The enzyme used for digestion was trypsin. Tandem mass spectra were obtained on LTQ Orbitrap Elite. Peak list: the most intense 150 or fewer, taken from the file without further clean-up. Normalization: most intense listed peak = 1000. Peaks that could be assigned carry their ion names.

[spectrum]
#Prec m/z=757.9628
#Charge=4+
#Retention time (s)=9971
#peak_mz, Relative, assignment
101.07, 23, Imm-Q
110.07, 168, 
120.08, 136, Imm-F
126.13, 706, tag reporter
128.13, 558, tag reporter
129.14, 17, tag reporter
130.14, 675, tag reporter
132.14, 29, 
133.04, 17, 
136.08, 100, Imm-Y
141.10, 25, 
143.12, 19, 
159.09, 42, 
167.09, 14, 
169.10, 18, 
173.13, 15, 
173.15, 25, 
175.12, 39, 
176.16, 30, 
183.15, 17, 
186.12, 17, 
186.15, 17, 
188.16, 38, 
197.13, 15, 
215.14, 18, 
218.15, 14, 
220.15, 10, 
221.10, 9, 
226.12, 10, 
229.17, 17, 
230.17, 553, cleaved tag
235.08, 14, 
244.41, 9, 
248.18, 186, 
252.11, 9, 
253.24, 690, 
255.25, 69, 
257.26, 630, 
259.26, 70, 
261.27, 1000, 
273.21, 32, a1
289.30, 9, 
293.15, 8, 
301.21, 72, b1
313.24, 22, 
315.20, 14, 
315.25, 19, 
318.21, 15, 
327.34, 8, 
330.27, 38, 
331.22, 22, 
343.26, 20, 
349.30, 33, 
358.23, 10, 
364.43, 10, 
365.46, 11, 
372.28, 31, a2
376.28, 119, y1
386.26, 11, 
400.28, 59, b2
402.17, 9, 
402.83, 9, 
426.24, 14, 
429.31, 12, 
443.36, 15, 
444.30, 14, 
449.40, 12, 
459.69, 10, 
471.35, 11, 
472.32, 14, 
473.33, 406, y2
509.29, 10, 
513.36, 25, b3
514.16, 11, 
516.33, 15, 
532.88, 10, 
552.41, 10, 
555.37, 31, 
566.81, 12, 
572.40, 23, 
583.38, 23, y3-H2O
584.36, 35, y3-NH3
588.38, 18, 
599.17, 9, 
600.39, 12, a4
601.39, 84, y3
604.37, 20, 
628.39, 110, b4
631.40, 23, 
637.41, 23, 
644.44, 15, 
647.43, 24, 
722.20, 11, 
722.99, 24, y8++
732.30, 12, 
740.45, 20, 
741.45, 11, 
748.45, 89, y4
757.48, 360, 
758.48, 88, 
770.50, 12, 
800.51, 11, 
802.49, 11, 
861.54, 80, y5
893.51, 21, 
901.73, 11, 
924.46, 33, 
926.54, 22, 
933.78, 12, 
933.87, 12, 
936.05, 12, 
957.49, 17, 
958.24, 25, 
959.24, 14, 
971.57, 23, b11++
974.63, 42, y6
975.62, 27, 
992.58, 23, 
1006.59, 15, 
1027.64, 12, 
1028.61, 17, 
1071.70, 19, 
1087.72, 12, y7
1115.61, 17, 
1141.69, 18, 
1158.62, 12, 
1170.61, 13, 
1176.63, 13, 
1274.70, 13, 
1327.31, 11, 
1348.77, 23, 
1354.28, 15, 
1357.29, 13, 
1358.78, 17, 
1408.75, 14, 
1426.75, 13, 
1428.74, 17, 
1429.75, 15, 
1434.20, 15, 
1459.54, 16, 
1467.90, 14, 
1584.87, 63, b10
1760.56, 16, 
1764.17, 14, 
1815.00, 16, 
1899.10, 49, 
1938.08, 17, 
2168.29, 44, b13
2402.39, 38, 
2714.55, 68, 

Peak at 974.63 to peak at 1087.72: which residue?
It works out to 113.09, which fits leucine or isoleucine (L/I) (residue mass 113.08).

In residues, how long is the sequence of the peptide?
The peptide has 18 residues.

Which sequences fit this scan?
[TMT6plex]-AVLDK[TMT6plex]YGYTDK[TMT6plex]IILFQPK[TMT6plex]
Match probability: 99%

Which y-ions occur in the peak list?
y1, y2, y3, y4, y5, y6, y7 and y8.

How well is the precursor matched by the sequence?
From the calculated m/z, 757.9619, an error of +1.2 ppm follows.

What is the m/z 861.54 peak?
The m/z 861.54 peak is y5, meaning the last 5 residues (LFQPK), charge 1+.

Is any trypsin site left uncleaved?
2 missed, following K5 and K11.